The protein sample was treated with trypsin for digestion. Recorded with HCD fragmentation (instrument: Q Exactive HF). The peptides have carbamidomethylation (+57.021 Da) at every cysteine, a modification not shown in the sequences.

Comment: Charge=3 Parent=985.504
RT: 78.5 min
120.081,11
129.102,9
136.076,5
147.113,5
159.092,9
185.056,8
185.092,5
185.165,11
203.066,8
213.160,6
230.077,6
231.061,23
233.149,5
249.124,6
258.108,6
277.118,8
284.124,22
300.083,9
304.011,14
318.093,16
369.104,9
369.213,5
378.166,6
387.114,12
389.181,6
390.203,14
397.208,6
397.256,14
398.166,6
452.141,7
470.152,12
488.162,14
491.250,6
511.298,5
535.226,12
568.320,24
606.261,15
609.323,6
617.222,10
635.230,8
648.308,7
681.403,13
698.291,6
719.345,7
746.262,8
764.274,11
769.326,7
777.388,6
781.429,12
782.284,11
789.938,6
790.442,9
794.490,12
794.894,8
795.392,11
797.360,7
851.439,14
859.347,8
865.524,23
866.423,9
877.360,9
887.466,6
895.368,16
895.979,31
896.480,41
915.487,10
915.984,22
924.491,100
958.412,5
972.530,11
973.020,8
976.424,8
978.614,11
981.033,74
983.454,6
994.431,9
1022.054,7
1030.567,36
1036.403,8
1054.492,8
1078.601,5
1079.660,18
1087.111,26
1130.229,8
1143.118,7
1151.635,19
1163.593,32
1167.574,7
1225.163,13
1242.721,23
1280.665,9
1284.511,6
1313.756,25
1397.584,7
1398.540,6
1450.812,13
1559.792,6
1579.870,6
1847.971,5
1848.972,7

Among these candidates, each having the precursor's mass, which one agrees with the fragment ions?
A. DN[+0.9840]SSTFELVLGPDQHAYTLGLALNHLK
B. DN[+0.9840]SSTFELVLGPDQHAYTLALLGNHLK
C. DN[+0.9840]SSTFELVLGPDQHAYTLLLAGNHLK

B, DN[+0.9840]SSTFELVLGPDQHAYTLALLGNHLK.

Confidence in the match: 95%
Ions assigned:
  147.113 y1
  397.256 y3
  511.298 y4
  568.320 y5
  681.403 y6
  794.490 y7
  865.524 y8
  978.614 y9
  1079.660 y10
  1242.721 y11
  1313.756 y12
  1450.812 y13
  789.938 y14^2+
  895.979 y16^2+
  1847.971 y17
  924.491 y17^2+
  981.033 y18^2+
  1030.567 y19^2+
  1087.111 y20^2+
  1151.635 y21^2+
  1225.163 y22^2+
  231.061 b2
  318.093 b3
  782.284 b7
  895.368 b8
  994.431 b9
  129.102 y1-H2O
  781.429 y14-NH3^2+
  887.466 y16-NH3^2+
  915.487 y17-H2O^2+
  915.984 y17-NH3^2+
  1022.054 y19-NH3^2+
  1078.601 y20-NH3^2+
  1143.118 y21-NH3^2+
  300.083 b3-H2O
  387.114 b4-H2O
  488.162 b5-H2O
  635.230 b6-H2O
  764.274 b7-H2O
  877.360 b8-H2O
  976.424 b9-H2O
  203.066 a2
  185.165 internal LV-CO
  213.160 internal LV
  249.124 internal TF
  277.118 internal FE
  378.166 internal TFE
  390.203 internal FEL
  398.166 internal GPDQ
  491.250 internal TFEL
  120.081 immonium F
  136.076 immonium Y
  790.442 y14^2+ M+1
  896.480 y16^2+ M+1
  1848.972 y17 M+1